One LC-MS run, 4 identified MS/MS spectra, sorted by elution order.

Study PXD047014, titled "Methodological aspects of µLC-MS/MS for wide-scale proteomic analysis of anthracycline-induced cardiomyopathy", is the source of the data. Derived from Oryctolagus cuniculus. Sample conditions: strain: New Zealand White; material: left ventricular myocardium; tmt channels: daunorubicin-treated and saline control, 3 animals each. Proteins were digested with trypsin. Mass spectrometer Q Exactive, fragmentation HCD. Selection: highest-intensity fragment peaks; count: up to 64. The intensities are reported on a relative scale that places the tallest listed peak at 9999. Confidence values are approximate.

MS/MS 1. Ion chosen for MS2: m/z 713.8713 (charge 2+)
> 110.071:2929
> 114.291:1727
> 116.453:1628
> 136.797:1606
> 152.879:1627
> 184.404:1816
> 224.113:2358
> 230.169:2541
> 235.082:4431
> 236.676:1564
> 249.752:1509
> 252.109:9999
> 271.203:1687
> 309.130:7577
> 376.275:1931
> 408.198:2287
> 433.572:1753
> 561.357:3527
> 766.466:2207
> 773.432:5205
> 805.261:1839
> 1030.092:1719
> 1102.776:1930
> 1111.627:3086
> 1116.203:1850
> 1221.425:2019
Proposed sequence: NHGVVM[Oxidation]PDANK[TMT6plex] [0.99]
Peak assignments: 376.275 -> y1, 561.357 -> y3, 773.432 -> y5, 252.109 -> b2, 309.130 -> b3, 408.198 -> b4, 1111.627 -> y9-64, 235.082 -> b2-17, 224.113 -> a2, 110.071 -> imm. H, 230.169 -> cleaved tag

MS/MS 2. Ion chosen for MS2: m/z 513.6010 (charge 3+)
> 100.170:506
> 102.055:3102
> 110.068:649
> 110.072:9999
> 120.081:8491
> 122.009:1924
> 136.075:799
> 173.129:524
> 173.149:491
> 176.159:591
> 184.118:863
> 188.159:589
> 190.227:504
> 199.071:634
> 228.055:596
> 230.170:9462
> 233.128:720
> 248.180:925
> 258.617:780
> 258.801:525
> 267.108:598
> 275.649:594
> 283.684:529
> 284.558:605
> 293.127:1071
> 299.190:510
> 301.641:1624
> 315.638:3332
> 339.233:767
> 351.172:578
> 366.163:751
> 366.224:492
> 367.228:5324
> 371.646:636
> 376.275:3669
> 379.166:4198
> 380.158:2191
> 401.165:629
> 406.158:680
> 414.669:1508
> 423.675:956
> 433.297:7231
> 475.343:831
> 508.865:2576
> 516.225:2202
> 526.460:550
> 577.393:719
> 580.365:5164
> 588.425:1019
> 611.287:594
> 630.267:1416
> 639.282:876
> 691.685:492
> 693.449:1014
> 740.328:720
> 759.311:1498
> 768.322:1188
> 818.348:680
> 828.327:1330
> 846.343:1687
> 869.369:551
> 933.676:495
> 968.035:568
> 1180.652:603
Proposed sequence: [TMT6plex]-HC[Methylthio]NESLFGK[TMT6plex] [0.99]
Peak assignments: 376.275 -> y1, 433.297 -> y2, 580.365 -> y3, 693.449 -> y4, 367.228 -> b1, 184.118 -> b1^2+, 516.225 -> b2, 258.617 -> b2^2+, 630.267 -> b3, 315.638 -> b3^2+, 759.311 -> b4, 380.158 -> b4^2+, 846.343 -> b5, 423.675 -> b5^2+, 371.646 -> b4-17^2+, 828.327 -> b5-18, 414.669 -> b5-18^2+, 339.233 -> a1, 818.348 -> a5, 102.055 -> imm. E, 110.072 -> imm. H, 120.081 -> imm. F, 230.170 -> cleaved tag

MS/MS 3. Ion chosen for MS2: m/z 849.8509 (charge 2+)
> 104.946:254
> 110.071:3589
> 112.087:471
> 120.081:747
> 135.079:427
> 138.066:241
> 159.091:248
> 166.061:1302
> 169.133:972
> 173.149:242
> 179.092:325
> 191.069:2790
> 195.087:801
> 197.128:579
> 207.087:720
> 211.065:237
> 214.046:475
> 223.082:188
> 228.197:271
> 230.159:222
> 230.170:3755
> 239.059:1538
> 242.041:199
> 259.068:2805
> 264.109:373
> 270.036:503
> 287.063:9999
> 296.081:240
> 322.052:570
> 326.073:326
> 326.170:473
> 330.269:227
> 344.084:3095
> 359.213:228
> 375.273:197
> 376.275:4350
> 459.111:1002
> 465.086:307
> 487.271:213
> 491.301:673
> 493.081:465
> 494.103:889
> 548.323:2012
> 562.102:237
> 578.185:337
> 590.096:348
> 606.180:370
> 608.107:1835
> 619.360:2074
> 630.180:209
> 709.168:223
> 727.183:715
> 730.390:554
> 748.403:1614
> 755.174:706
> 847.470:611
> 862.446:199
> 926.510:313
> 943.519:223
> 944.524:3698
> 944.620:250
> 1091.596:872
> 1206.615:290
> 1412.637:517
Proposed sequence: C[Methylthio]HGC[Methylthio]DFPVEAGDK[TMT6plex] [0.99]
Peak assignments: 376.275 -> y1, 491.301 -> y2, 548.323 -> y3, 619.360 -> y4, 748.403 -> y5, 847.470 -> y6, 944.524 -> y7, 1091.596 -> y8, 1206.615 -> y9, 1412.637 -> y11, 287.063 -> b2, 344.084 -> b3, 493.081 -> b4, 608.107 -> b5, 755.174 -> b6, 730.390 -> y5-18, 926.510 -> y7-18, 326.073 -> b3-18, 590.096 -> b5-18, 259.068 -> a2, 465.086 -> a4, 727.183 -> a6, 169.133 -> int(PV-28), 195.087 -> int(HG), 197.128 -> int(PV), 322.052 -> int(GC[Methylthio]D), 326.170 -> int(PVE), 459.111 -> int(HGC[Methylthio]D), 110.071 -> imm. H, 120.081 -> imm. F, 230.170 -> cleaved tag

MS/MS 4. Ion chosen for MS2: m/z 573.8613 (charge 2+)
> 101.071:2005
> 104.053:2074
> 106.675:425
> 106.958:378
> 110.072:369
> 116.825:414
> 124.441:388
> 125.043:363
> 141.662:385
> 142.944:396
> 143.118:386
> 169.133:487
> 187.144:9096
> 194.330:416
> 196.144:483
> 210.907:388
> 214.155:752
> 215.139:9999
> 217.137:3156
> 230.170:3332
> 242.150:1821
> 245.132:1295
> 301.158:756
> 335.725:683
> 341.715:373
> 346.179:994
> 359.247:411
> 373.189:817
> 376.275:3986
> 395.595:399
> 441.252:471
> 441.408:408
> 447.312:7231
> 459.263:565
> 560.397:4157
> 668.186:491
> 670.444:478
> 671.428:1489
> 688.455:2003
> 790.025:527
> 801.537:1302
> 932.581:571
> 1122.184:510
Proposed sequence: TLMLQIAK[TMT6plex] [0.99]
Peak assignments: 376.275 -> y1, 447.312 -> y2, 560.397 -> y3, 688.455 -> y4, 801.537 -> y5, 932.581 -> y6, 215.139 -> b2, 346.179 -> b3, 459.263 -> b4, 359.247 -> y1-17, 670.444 -> y4-18, 671.428 -> y4-17, 441.252 -> b4-18, 187.144 -> a2, 214.155 -> int(LQ-28), 217.137 -> int(LM-28), 242.150 -> int(LQ), 245.132 -> int(LM), 373.189 -> int(MLQ), 101.071 -> imm. Q, 104.053 -> imm. M, 230.170 -> cleaved tag